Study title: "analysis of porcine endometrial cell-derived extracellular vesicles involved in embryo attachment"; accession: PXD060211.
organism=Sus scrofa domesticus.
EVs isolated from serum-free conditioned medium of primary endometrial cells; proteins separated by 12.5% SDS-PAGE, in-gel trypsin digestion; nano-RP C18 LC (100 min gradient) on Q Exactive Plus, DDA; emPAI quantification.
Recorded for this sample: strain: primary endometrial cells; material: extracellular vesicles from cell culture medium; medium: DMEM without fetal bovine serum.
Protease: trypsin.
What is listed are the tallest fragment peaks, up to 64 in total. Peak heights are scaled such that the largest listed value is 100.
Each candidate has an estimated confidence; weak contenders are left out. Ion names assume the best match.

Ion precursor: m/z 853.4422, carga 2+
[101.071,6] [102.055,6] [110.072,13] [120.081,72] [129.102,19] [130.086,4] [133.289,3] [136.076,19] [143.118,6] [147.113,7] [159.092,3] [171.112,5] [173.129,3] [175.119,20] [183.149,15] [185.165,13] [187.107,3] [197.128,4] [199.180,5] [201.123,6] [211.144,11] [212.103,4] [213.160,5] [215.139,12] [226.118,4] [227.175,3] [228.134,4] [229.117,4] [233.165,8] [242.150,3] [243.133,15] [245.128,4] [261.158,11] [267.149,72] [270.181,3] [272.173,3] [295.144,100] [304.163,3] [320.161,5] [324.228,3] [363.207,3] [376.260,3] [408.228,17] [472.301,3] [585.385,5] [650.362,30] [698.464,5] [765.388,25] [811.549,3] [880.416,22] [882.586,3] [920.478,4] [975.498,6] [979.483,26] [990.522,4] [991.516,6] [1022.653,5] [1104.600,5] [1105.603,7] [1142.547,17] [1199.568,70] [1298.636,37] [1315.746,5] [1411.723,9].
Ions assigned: {"295.14": "b2", "120.08": "Imm-F", "267.15": "a2", "1199.57": "y10", "1298.64": "y11", "650.36": "y5", "979.48": "y8", "765.39": "y6", "880.42": "y7", "175.12": "y1", "136.08": "Imm-Y", "408.23": "b3", "1142.55": "y9", "185.17": "internal IV-CO", "261.16": "internal FI", "1411.72": "y12", "233.17": "internal FI-CO", "101.07": "Imm-Q", "320.16": "internal VGY", "213.16": "internal IV", "270.18": "internal IVG"}
Best match: FFIVGYVDDTQFVR [probable, 90%]
Modifications: none
Molecular formula: C82H116N18O22
Error: +10.9 ppm
Share of listed intensity explained: 71%
Bonds covered: 9 of 13
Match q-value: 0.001
Measured neutral mass: 1704.870 Da